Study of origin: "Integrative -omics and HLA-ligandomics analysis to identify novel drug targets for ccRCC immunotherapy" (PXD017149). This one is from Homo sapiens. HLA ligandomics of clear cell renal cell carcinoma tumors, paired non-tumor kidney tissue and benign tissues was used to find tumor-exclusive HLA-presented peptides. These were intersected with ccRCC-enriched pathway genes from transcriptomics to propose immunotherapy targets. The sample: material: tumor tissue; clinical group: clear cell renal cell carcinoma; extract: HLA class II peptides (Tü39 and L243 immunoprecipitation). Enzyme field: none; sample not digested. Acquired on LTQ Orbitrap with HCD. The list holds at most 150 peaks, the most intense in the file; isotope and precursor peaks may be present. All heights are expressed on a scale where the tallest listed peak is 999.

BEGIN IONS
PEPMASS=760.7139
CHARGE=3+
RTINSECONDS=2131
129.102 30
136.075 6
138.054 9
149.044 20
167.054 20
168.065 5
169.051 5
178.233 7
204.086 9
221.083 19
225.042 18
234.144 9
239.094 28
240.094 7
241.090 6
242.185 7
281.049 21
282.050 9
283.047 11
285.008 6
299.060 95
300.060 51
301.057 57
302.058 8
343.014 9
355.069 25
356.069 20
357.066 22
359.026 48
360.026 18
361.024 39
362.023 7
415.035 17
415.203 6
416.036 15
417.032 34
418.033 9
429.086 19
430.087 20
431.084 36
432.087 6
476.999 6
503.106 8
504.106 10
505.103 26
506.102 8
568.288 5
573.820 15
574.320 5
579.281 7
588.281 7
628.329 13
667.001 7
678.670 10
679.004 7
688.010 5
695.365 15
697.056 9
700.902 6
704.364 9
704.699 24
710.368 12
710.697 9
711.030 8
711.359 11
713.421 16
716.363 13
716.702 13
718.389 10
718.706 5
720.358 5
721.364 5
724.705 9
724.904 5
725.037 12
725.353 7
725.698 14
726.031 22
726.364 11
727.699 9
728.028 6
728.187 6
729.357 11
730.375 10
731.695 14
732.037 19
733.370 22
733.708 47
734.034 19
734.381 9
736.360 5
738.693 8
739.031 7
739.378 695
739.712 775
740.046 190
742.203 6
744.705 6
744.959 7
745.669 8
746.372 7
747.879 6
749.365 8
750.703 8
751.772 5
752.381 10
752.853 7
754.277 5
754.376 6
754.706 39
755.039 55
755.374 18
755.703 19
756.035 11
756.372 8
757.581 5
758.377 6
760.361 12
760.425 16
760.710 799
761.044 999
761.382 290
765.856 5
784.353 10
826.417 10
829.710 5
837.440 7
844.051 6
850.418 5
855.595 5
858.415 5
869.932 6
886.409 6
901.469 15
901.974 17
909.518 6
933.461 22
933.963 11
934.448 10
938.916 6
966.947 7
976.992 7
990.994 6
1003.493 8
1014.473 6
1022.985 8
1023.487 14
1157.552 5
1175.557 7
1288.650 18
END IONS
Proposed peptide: GSNRGASQAGM[Oxidation]TGYGRPRQIIS
P(correct): 60%
Other contenders: other 40%
Precursor neutral mass: 2279.120 Da
Matched peaks: 713.421 -> y6, 573.820 -> y10^2, 933.461 -> y18^2, 415.203 -> b4, 886.409 -> b10, 784.353 -> b16^2, 909.518 -> y8-NH3, 901.469 -> y18-CH4SO^2, 241.090 -> b3-H2O, 1022.985 -> b20-NH3^2, 858.415 -> a10, 739.378 -> parent-CH4SO^3, 754.706 -> parent-H2O^3, 760.710 -> parent^3, 136.075 -> immonium Y, 574.320 -> y10^2 13C, 739.712 -> parent-CH4SO^3 13C, 740.046 -> parent-CH4SO^3 13C2, 755.039 -> parent-H2O^3 13C, 755.374 -> parent-H2O^3 13C2, 755.703 -> parent-H2O^3 13C3, 761.044 -> parent^3 13C, 761.382 -> parent^3 13C2, 901.974 -> y18-CH4SO^2 13C, 933.963 -> y18^2 13C, 1023.487 -> b20-NH3^2 13C